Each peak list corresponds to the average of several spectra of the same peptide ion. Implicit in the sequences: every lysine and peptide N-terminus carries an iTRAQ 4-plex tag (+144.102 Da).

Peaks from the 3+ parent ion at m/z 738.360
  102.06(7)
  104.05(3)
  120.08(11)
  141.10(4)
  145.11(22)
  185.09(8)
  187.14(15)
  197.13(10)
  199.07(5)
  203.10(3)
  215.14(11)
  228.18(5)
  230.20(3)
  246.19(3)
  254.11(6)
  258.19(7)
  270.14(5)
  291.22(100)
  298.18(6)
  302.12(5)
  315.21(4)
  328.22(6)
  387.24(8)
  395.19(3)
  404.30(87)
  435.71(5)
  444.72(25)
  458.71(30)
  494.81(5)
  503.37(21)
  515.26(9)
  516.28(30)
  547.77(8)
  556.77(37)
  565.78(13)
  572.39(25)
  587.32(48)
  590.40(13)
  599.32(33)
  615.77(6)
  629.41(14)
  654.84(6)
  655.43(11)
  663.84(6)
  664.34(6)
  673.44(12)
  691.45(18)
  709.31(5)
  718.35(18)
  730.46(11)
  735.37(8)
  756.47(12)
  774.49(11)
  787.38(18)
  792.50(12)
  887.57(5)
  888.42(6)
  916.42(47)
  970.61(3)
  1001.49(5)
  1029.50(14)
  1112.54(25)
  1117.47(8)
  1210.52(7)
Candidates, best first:
1. LEEAMS(+79.97)ELT(+79.97)LTTSVLK (moderate, 70%)
2. LEEAMS(+79.97)ELTLT(+79.97)TSVLK (very weak, 25%)
These differ only in where the modification sits.
Protein match: Tetratricopeptide repeat protein 7A (Ttc7a, Q8BGB2); Residues: 685-700
Identified fragments, taking the likeliest candidate:
  102.06(7) [E immonium]
  104.05(3) [M immonium]
  120.08(11) [?]
  141.10(4) [?]
  145.11(22) [cleaved tag]
  185.09(8) [int TT-H2O]
  187.14(15) [int LT-CO]
  197.13(10) [int LT-H2O]
  199.07(5) [?]
  203.10(3) [int TT]
  215.14(11) [int LT]
  228.18(5) [?]
  230.20(3) [a1]
  246.19(3) [?]
  254.11(6) [?]
  258.19(7) [b1]
  270.14(5) [?]
  291.22(100) [y1]
  298.18(6) [?]
  302.12(5) [?]
  315.21(4) [?]
  328.22(6) [?]
  387.24(8) [b2]
  395.19(3) [?]
  404.30(87) [y2]
  435.71(5) [?]
  444.72(25) [?]
  458.71(30) [?]
  494.81(5) [y8-H3PO4++]
  503.37(21) [y3]
  515.26(9) [?]
  516.28(30) [b3]
  547.77(8) [?]
  556.77(37) [?]
  565.78(13) [?]
  572.39(25) [y4-H2O]
  587.32(48) [b4]
  590.40(13) [y4]
  599.32(33) [?]
  615.77(6) [?]
  629.41(14) [?]
  654.84(6) [?]
  655.43(11) [?]
  663.84(6) [?]
  664.34(6) [?]
  673.44(12) [y5-H2O]
  691.45(18) [y5]
  709.31(5) [?]
  718.35(18) [b5]
  730.46(11) [?]
  735.37(8) [?]
  756.47(12) [?]
  774.49(11) [y6-H2O]
  787.38(18) [b6-H3PO4]
  792.50(12) [y6]
  887.57(5) [y7-H2O]
  888.42(6) [?]
  916.42(47) [b7-H3PO4]
  970.61(3) [?]
  1001.49(5) [?]
  1029.50(14) [b8-H3PO4]
  1112.54(25) [?]
  1117.47(8) [?]
  1210.52(7) [b9-H3PO4]

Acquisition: organism=Mus musculus. Fragmentation type: HCD.